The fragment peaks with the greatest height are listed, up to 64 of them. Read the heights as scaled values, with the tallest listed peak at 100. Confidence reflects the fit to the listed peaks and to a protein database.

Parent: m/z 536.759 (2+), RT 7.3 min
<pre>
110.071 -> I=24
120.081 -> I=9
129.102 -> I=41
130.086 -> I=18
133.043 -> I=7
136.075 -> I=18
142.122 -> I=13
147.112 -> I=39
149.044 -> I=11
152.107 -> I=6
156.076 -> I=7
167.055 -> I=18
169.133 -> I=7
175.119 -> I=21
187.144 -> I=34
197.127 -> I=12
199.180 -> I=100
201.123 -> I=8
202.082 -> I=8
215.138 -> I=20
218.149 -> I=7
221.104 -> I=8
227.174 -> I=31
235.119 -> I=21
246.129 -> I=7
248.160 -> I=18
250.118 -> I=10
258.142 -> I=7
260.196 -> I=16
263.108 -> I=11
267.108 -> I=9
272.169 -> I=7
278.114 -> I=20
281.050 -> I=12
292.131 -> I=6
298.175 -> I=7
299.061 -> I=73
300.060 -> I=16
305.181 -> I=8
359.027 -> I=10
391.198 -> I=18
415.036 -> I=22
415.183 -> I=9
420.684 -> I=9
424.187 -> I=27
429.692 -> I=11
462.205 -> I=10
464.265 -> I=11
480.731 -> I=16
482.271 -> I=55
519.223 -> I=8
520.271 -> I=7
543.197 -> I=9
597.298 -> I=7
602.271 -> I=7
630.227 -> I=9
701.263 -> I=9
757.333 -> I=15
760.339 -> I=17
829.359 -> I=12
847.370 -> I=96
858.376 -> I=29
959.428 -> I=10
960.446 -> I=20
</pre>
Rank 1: LTTC(+57.02)DPHTK
P(correct): 99%
Modified residues: carbamidomethylation on C4 | Chemical formula: C44H73N13O16S | Calculated mass: 1071.5019 Da | Share of listed intensity explained: 31% | Bond coverage: 7 of 8 | Neutral mass: 1071.503 Da | Order taken from the database: P6-H7
Annotation: 482.271 -> y_4 | 129.102 -> y_1-H2O | 147.112 -> y_1 | 187.144 -> a_2 | 858.376 -> y_7 | 110.071 -> immonium H | 215.138 -> b_2 | 248.160 -> y_2 | 130.086 -> y_1-NH3 | 757.333 -> y_6 | 197.127 -> b_2-H2O | 429.692 -> y_7²⁺ | 464.265 -> y_4-H2O | 959.428 -> y_8 | 420.684 -> y_7-H2O²⁺ | 298.175 -> b_3-H2O | 133.043 -> immonium C(cam) | 597.298 -> y_5

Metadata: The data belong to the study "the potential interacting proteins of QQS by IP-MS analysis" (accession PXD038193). The analysed material came from Arabidopsis thaliana. The proteins had been digested by trypsin. Acquired on LTQ with HCD.